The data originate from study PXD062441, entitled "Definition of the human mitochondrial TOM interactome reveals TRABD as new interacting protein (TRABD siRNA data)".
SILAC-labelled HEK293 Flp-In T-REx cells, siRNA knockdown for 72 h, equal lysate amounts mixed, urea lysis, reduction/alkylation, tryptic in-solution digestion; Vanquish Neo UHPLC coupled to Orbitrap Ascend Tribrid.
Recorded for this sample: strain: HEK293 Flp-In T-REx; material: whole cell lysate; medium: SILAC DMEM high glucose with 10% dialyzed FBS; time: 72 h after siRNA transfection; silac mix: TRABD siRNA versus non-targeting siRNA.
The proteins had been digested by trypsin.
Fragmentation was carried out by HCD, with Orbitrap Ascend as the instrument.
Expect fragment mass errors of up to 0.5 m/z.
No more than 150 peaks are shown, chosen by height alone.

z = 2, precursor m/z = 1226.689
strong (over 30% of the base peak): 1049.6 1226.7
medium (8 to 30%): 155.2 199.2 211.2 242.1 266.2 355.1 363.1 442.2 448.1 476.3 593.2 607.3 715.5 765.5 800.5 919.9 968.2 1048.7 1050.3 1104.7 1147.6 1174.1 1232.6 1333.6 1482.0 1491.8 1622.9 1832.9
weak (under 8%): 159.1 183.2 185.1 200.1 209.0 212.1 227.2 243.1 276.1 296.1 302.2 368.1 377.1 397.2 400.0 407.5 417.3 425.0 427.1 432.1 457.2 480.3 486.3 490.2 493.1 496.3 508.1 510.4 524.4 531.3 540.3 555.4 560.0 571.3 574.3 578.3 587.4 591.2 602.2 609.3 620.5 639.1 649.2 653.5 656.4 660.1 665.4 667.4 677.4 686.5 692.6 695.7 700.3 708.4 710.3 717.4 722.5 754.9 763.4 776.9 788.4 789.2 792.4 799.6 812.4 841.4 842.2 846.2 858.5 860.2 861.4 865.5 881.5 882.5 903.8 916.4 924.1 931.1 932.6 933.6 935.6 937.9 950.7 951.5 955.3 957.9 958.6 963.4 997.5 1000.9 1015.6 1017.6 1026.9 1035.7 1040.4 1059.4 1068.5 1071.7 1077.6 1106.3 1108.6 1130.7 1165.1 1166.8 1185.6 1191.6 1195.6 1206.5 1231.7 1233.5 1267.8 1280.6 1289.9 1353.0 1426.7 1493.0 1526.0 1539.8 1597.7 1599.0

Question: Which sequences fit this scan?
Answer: LLQPPAPIMPLDTNWPLLTVSK[Label:13C(6)15N(2)]
Confidence: 99%
Other candidates: none

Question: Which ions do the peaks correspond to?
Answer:
155.2 y1
242.1 y2
442.2 y4
555.4 y5
765.5 y7
951.5 y8
1166.8 y10
1491.8 y13
1622.9 y14
1832.9 y16
1049.6 y19++
227.2 b2
355.1 b3
620.5 b6
717.4 b7
1104.7 y20-H2O++
531.3 b5-H2O
199.2 a2
159.1 imm W
1493.0 y13 iso1

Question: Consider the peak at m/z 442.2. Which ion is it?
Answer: What appears at m/z 442.2 is y4, namely the last 4 residues (TVSK), charge 1+.

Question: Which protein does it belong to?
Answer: Coatomer subunit alpha (COPA, P53621), residues 794 to 815.

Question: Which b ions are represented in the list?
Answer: b2, b3, b6 and b7.